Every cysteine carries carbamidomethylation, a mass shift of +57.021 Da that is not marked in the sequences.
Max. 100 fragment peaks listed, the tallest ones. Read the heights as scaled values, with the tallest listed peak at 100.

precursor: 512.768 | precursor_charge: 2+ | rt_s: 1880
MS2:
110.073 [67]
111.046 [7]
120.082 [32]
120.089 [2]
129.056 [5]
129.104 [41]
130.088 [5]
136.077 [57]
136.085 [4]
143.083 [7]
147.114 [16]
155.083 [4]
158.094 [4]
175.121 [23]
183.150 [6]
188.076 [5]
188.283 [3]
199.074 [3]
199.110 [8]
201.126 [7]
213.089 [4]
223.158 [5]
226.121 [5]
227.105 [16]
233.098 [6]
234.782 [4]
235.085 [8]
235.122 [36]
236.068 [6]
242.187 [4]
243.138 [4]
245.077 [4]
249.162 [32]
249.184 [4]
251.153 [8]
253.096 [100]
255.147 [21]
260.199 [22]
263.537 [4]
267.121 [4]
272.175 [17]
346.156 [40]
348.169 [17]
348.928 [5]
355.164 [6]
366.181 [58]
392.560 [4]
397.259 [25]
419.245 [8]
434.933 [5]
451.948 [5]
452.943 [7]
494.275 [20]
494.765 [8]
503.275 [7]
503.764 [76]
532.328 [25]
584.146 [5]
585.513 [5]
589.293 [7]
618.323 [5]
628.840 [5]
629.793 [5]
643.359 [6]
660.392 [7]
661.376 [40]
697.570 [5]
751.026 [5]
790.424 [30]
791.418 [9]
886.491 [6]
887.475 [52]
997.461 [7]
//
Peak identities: 110.073 -> imm. H, 120.082 -> imm. F, 158.094 -> y1-NH3, 175.121 -> y1, 199.110 -> internal-PE-CO, 227.105 -> internal-PE, 235.122 -> b2, 243.138 -> internal-Q[+0.9840]I, 255.147 -> y2-NH3, 272.175 -> y2, 346.156 -> b3-H2O, 419.245 -> y3, 503.764 -> precursor-H2O^2, 532.328 -> y4, 661.376 -> y5, 790.424 -> y6, 887.475 -> y7
First choice: HPEQ[+0.9840]IFPR
Match probability: 99%
PTMs: deamidation on Q4
Calculated mass: 1023.5138 Da
Share of listed intensity explained: 44%
Protein match: Small ribosomal subunit protein uS9m (MRPS9, P82933)
Position in protein: 127-134
Precursor neutral mass: 1023.521 Da
Order not fixed by the main ion series: none

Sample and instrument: Origin (species): Homo sapiens. Proteins were subjected to digestion with trypsin. For these spectra the fragmentation method was HCD.